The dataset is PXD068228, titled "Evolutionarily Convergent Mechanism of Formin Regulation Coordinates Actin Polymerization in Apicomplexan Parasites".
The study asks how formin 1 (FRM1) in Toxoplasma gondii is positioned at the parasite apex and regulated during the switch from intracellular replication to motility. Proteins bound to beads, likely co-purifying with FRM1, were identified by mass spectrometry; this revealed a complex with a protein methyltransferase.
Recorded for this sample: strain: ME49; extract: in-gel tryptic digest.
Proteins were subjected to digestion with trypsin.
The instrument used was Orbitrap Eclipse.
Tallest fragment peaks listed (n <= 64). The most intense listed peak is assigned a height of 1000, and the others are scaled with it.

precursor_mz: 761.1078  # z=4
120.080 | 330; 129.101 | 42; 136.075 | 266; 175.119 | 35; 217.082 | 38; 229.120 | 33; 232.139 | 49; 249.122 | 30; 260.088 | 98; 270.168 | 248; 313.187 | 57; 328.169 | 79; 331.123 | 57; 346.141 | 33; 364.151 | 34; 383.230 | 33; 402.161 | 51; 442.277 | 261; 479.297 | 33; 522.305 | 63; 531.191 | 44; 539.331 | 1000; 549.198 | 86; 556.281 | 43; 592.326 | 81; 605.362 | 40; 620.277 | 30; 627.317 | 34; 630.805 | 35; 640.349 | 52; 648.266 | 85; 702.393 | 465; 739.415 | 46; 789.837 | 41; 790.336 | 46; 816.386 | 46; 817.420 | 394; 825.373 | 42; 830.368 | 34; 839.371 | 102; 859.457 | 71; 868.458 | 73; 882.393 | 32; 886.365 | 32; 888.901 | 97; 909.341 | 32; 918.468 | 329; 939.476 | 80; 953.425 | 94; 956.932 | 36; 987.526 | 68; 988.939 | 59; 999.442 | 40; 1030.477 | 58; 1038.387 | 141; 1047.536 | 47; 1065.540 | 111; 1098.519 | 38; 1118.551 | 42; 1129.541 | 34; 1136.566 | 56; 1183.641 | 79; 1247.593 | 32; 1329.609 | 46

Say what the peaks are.
F immonium 120.08, Y immonium 136.08, y1 175.12, internal-TD 217.08, internal-VE 229.12, y2 232.14, internal-FT 249.12, b3 260.09, y5^2+ 270.17, internal-PSK 313.19, internal-PMV 328.17, b4 331.12, internal-FTD-18 346.14, internal-FTD 364.15, b5 402.16, y4 442.28, y5-17 522.31, b6-18 531.19, y5 539.33, b6 549.20, internal-PMVVE 556.28, internal-PMVVEA 627.32, internal-PSKPMV 640.35, b7 648.27, y6 702.39, b15^2+ 789.84, b15^2+ 13C 790.34, y7 817.42, b16-18^2+ 830.37, b16^2+ 839.37, b17^2+ 888.90, b9 909.34, y8 918.47, b18^2+ 953.43, b19^2+ 988.94, b10 1038.39, y9-18 1047.54, y9 1065.54, y10-18 1118.55, y10 1136.57, y11-18 1247.59

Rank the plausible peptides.
SGDAAM(ox)VNM(ox)EPSKPMVVEAFTDYPPLGR
Certainty: confident, 98%
Alternatives: none in contention

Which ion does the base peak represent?
m/z 539.331, ion y5, the last 5 residues (PPLGR), charge 1+.